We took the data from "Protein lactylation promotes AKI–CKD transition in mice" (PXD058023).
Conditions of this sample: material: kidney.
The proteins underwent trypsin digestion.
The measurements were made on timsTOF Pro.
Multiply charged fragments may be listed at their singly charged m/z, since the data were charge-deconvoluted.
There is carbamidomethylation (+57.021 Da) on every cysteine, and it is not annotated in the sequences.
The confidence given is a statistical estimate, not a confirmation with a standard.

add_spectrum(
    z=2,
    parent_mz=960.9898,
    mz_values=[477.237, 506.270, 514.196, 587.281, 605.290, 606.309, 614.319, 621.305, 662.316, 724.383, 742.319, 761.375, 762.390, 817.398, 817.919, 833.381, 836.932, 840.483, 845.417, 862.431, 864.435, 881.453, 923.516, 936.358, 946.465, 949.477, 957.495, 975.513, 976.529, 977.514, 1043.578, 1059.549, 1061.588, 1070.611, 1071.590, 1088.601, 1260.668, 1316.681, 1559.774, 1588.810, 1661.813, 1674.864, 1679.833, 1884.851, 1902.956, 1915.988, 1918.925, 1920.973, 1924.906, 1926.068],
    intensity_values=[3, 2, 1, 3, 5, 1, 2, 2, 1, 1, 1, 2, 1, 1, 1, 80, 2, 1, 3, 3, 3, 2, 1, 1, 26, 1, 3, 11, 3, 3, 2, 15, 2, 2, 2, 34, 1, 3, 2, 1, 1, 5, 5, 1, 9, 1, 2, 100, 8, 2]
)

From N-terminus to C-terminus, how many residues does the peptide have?
Peptide length = 16 residues.

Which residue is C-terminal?
R, that is, arginine.

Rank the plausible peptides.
{"TFIDQGK[Lactyl]LIPDDVMTR": "90%"}

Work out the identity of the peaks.
477.24 b4; 506.27 y4; 587.28 b5-H2O; 605.29 b5; 621.31 y5; 662.32 b6; 833.38 y7; 836.93 y14^2; 862.43 b7; 946.47 y8; 957.50 b8-H2O; 975.51 b8; 1059.55 y9; 1088.60 b9; 1316.68 y11; 1559.77 y13; 1920.97 prec

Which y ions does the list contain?
y4, y5, y7, y8, y9, y11, y13 and y14.

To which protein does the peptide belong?
GTP:AMP phosphotransferase AK3, mitochondrial (Ak3, Q9WTP7), residues 58 to 73.

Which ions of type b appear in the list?
b4, b5, b6, b7, b8 and b9.

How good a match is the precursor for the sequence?
We calculate m/z 960.9904, so the error is -0.6 ppm.